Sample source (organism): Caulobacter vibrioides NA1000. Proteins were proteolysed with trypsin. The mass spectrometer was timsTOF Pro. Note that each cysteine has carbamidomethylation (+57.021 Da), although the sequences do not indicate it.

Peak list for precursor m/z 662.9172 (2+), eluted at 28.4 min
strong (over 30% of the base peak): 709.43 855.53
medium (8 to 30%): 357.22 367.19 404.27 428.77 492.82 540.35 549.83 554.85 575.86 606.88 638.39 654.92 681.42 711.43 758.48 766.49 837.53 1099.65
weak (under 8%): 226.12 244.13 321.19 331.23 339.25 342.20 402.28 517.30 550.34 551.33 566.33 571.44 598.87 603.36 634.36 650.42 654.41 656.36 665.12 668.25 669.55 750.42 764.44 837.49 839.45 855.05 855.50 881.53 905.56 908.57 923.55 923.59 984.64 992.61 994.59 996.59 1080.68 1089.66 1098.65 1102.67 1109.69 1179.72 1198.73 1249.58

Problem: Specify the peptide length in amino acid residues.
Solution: Residues: 12.

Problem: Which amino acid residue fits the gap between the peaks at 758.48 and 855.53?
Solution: With a residue mass of 97.05, proline (P) matches the gap of 97.05.

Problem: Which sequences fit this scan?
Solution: LLDKPLKDALAK (prob. 0.99)

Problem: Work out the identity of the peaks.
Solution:
| m/z | ion |
|---|---|
| 855.53 | y(8) |
| 638.39 | int(PLKDAL) |
| 549.83 | y(10)(2+) |
| 837.53 | y(8)-H2O |
| 758.48 | y(7) |
| 342.20 | b(3) |
| 654.41 | prec-NH3(2+) |
| 994.59 | b(9) |
| 923.55 | b(8) |
| 1089.66 | b(10)-H2O |
| 517.30 | y(5) |
| 1098.65 | y(10) |
| 331.23 | y(3) |

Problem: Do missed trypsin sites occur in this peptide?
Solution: No cut occurred after K7, so the count is 1.

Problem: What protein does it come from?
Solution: Glycine--tRNA ligase beta subunit (glyS, A0A0H3C804), residues 624 to 635.

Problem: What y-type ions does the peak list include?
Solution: y3, y5, y7, y8 and y10.

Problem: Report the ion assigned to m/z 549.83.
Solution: The m/z 549.83 peak is y(10)(2+), meaning the last 10 residues (DKPLKDALAK), charge 2+.